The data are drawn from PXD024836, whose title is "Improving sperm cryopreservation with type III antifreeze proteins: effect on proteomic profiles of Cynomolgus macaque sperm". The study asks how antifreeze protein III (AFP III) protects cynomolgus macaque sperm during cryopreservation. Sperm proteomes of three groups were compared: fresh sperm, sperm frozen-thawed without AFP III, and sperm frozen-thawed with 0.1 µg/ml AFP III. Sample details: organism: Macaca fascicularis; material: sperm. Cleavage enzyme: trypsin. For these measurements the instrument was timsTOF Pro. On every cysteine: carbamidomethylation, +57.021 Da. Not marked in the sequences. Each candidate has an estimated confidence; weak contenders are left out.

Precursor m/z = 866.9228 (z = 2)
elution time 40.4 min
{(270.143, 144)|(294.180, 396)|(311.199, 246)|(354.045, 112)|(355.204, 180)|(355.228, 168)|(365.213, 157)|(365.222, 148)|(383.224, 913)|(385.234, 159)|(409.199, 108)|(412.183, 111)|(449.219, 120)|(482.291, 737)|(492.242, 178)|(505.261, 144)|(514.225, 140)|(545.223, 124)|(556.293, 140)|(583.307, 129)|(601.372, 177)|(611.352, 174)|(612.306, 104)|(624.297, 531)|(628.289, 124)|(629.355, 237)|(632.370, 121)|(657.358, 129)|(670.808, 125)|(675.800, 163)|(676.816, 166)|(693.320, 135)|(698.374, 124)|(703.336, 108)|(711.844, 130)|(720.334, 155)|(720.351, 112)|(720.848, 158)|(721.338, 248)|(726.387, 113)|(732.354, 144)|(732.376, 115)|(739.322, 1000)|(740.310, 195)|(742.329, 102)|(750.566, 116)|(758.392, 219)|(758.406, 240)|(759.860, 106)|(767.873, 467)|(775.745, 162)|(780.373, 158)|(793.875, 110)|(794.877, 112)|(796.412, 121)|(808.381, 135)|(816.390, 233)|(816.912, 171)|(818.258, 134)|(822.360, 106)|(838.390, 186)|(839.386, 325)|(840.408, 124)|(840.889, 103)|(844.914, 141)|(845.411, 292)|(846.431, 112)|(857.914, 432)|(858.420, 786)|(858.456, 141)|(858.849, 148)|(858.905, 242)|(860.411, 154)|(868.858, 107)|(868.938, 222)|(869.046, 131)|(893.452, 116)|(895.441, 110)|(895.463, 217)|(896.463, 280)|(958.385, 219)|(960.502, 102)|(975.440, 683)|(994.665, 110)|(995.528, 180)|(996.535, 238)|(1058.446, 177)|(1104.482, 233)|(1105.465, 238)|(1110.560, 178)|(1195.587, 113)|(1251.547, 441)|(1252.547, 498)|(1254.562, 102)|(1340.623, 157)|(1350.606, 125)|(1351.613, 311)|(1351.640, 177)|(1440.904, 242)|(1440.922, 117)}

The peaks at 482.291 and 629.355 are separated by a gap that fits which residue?
Peak-to-peak difference 147.064; matches phenylalanine (F), residue mass 147.068.

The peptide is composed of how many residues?
It has 15 residues.

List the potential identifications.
{"TPALVFEHVN(deam)NTDFK": "90%", "TPALVFEHVNN(deam)TDFK": "5%"}
The site of the modification is ambiguous.

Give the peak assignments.
y2 294.180 | y3 409.199 | y5 624.297 | y6 739.322 | y7 838.390 | y8 975.440 | y9 1104.482 | y10 1251.547 | y11 1350.606 | y12²⁺ 732.354 | y13²⁺ 767.873 | y14²⁺ 816.390 | b3 270.143 | b4 383.224 | b5 482.291 | b6 629.355 | b7 758.406 | b8 895.463 | b11²⁺ 612.306 | b13²⁺ 720.351 | b14²⁺ 793.875 | y4-H2O 492.242 | b4-H2O 365.222 | b6-H2O 611.352 | b13-NH3²⁺ 711.844 | a4 355.228 | prec-H2O²⁺ 857.914 | prec-NH3²⁺ 858.420 | internal PALVFE 657.358 | b13²⁺ iso1 720.848 | y10 iso1 1252.547